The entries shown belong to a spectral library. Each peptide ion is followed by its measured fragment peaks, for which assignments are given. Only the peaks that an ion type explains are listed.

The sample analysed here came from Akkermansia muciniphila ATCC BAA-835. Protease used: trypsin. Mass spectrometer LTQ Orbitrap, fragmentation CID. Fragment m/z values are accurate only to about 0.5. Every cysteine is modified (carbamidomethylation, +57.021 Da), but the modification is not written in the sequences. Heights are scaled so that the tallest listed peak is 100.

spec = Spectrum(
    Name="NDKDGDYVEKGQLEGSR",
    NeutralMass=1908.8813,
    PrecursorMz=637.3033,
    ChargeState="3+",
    msms={1164.2: (8, "b10"), 1037.3: (11, "b9 isotope"), 1036.2: (35, "b9"), 1003.4: (14, "y9"), 874.5: (22, "y8"), 841.2: (57, "y15++"), 808.2: (17, "b7"), 796.4: (11, "b14++"), 776.8: (100, "y14++"), 768.1: (12, "y14-H2O++"), 747.4: (22, "y7 isotope"), 746.4: (83, "y7"), 732.1: (8, "b13++"), 719.6: (70, "y13++"), 689.4: (15, "y6"), 645.4: (15, "b6"), 611.3: (17, "b11++"), 599.3: (28, "y16+++"), 561.2: (99, "y5"), 551.9: (18, "y10++"), 502.4: (22, "y9++"), 448.3: (20, "y4"), 438.0: (35, "y8++"), 319.2: (19, "y3")}
)
Estimated confidence: secure